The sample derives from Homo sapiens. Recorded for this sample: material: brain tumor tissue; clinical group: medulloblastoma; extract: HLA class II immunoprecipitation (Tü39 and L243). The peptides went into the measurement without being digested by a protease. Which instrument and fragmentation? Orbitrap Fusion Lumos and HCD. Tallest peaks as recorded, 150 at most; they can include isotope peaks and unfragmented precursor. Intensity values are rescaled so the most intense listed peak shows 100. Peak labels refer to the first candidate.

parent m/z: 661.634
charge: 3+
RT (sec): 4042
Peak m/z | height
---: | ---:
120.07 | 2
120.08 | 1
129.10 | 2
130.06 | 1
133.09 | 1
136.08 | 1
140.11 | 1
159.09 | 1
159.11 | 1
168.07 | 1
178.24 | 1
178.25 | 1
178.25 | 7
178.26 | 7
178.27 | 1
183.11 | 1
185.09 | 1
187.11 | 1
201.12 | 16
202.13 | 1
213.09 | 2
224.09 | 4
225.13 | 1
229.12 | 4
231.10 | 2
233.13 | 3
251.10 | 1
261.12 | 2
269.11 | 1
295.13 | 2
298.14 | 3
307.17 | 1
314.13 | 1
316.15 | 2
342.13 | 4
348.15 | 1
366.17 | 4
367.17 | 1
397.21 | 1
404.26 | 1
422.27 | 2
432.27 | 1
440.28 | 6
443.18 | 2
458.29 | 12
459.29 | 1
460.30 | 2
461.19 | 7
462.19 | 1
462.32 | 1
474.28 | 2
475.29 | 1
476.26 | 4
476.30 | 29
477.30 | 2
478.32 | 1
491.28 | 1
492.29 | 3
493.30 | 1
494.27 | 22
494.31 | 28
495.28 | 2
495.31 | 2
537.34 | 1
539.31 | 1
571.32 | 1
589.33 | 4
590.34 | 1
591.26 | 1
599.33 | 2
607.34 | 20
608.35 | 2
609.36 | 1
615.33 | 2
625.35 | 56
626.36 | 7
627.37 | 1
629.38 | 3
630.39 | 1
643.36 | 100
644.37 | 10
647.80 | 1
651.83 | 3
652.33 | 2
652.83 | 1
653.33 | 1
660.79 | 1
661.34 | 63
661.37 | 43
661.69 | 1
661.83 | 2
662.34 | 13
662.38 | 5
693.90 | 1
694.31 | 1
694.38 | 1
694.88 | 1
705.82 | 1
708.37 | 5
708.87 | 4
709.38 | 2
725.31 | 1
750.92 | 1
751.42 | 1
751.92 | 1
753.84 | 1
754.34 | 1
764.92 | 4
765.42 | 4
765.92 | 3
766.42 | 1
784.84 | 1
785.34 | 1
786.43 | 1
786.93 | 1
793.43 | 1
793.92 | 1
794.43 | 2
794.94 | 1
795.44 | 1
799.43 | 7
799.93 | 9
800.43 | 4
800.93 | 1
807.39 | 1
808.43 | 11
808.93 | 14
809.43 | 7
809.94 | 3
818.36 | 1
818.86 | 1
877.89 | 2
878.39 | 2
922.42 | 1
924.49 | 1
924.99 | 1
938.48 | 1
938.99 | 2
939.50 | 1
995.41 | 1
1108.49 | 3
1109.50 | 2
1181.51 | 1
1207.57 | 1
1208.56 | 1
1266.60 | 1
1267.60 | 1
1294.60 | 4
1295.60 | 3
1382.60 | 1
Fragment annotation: 201.12: a2, 461.19: y4, 229.12: b2, 298.14: b3-H2O, 120.07: y1, 877.89: y15^2, 316.15: b3, 878.39: y15^2+i, 443.18: y4-H2O, 231.10: y2-H2O, 136.08: immonium Y, 785.34: y13^2+i, 159.09: immonium W, 462.19: y4+i, 784.84: y13^2, 202.13: a2+i, 397.21: b4-H2O, 1382.60: y12
Best match: DLSVWDYAHQHGIPDET
How sure: good
Alternative assignments: none close
Mods: none
Formula: C88H123N23O30
Monoisotopic mass: 1981.8806 Da
Matched intensity: 7%
Cleavages seen: 6 of 16
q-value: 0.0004
Residues the ladder does not order: D1-L2, D6-I13, P14-E16